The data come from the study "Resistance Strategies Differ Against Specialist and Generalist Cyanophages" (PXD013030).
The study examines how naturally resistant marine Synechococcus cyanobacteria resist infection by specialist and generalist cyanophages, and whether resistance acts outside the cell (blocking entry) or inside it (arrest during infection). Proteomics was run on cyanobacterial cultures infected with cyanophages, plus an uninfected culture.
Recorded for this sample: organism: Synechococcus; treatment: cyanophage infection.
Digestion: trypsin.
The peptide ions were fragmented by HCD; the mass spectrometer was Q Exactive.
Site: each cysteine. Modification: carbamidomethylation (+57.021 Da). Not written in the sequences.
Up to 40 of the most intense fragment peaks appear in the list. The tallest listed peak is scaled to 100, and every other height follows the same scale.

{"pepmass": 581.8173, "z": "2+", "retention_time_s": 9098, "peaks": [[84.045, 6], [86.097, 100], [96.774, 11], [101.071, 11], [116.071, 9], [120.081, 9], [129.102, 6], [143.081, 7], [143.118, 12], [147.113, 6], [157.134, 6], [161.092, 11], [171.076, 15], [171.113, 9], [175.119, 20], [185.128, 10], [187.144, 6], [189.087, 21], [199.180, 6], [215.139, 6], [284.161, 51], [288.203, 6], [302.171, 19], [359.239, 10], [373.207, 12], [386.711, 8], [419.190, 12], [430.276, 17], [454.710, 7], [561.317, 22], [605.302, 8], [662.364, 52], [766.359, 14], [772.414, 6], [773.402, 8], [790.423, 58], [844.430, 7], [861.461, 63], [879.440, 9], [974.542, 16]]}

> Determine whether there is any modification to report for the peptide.
No.

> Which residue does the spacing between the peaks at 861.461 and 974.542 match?
The peaks are 113.081 apart, matching leucine or isoleucine (L/I) with residue mass 113.084.

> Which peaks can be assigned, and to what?
imm(Q-NH3) at 84.05 | imm(L/I) at 86.10 | imm(Q) at 101.07 | int AA at 143.08 | int LA-CO at 157.13 | a2 at 161.09 | b2-H2O at 171.08 | y1 at 175.12 | int LA at 185.13 | int TL-CO at 187.14 | b2 at 189.09 | int TL at 215.14 | b3-H2O at 284.16 | y2 at 288.20 | b3 at 302.17 | y3 at 359.24 | b4 at 373.21 | y7-H2O++ at 386.71 | y4 at 430.28 | y5 at 561.32 | y6 at 662.36 | y7-H2O at 772.41 | y7-NH3 at 773.40 | y7 at 790.42 | y8-NH3 at 844.43 | y8 at 861.46 | y9 at 974.54

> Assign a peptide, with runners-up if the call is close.
STLAQTMAALR
Conf.: 0.99
Other candidates: none in contention

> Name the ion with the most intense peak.
m/z 86.097 is due to imm(L/I), that is, the immonium ion of leucine or isoleucine.

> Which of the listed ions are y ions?
y1, y2, y3, y4, y5, y6, y7, y8 and y9.